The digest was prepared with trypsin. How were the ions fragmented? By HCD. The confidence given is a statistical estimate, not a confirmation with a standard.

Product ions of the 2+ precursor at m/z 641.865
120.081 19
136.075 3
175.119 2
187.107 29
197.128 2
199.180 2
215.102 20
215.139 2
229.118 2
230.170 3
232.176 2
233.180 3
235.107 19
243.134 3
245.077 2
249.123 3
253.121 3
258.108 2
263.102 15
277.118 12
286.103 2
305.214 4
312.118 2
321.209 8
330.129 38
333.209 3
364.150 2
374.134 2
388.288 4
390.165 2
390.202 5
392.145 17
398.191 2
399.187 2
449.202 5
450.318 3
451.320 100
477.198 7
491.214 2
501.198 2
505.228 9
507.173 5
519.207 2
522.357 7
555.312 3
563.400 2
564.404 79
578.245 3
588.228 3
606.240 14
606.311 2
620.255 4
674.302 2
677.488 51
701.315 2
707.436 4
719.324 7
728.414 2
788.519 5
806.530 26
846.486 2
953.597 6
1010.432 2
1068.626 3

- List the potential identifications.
  1) DVDFELIK[TMTpro] (secure)

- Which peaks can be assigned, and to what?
  * 120.081 = imm F
* 187.107 = a2
* 215.102 = b2
* 215.139 = int(EL-CO)
* 235.107 = int(DF-CO)
* 243.134 = int(EL)
* 249.123 = int(FE-CO)
* 263.102 = int(DF)
* 277.118 = int(FE)
* 305.214 = tag ion
* 312.118 = b3-H2O
* 330.129 = b3
* 374.134 = int(DFE-H2O)
* 390.202 = int(FEL)
* 392.145 = int(DFE)
* 449.202 = a4
* 451.320 = y1
* 477.198 = b4
* 491.214 = int(VDFE)
* 505.228 = int(DFEL)
* 564.404 = y2
* 578.245 = a5
* 588.228 = b5-H2O
* 606.240 = b5
* 677.488 = y3
* 701.315 = b6-H2O
* 719.324 = b6
* 788.519 = y4-H2O
* 806.530 = y4
* 953.597 = y5
* 1068.626 = y6

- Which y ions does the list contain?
  y1, y2, y3, y4, y5 and y6.

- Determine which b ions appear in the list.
  b2, b3, b4, b5 and b6.